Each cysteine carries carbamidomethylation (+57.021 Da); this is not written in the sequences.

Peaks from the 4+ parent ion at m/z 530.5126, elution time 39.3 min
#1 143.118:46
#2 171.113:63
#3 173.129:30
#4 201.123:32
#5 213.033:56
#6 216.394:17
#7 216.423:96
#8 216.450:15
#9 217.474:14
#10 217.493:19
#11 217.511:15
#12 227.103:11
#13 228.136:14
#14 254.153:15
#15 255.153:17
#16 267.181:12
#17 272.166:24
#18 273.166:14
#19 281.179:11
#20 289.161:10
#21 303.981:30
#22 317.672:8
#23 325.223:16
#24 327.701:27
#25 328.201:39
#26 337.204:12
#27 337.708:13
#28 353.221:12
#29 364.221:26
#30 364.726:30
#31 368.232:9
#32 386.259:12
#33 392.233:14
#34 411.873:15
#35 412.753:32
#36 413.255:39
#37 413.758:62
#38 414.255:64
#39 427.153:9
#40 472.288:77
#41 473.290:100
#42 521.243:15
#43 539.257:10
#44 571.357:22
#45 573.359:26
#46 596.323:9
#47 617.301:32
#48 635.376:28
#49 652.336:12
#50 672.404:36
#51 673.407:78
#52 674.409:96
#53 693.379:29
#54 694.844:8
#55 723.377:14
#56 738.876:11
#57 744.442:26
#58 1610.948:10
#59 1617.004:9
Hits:
* HTAAGTLAYPEENAPIGHNR (prob. 0.90)
Bonds covered: 7 of 19
Measured neutral mass: 2118.021 Da
Stretches of unproven order: H1-T6, P10-A14, I16-H18, N19-R20
Labelled peaks:
  289.161 y2
  317.672 b7-H2O(2+)
  411.873 y11(3+)
  521.243 b6-H2O
  539.257 b6
  596.323 y5
  617.301 y11(2+)
  652.336 b7
  693.379 y6
  723.377 b8

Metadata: Organism of origin: Danio rerio. The proteins were cleaved with trypsin. The instrument was Q Exactive HF, and the fragmentation method was HCD.